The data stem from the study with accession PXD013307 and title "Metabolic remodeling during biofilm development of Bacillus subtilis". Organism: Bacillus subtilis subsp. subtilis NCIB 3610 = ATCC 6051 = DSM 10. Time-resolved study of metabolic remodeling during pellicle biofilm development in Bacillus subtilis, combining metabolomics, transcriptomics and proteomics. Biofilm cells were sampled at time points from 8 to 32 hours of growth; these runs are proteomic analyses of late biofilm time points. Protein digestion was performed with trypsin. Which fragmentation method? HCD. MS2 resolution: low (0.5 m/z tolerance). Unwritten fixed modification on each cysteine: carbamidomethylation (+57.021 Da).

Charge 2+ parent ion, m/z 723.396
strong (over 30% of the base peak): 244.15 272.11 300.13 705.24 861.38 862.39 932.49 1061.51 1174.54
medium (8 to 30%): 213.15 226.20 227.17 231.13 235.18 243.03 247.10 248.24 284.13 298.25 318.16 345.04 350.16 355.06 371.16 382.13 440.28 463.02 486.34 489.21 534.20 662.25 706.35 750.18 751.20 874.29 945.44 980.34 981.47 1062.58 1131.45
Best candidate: TAVIEAGVSEGALKT
Assignment confidence: 99%
Molecular formula: C62H108N16O23
Monoisotopic mass: 1444.7773 Da
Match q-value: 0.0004
Taxon: Bacillus subtilis
Neutral mass: 1444.777 Da
Order not shown by the fragments: T1-V3, G7-V8, S9-E10, G11-L13, K14-T15
Assigned peaks:
231.13 → y2-NH3
244.15 → a3
248.24 → y2
272.11 → b3
489.21 → y5
705.24 → y7
706.35 → y7 iso1
861.38 → y9
932.49 → y10
1061.51 → y11
1062.58 → y11 iso1
1174.54 → y12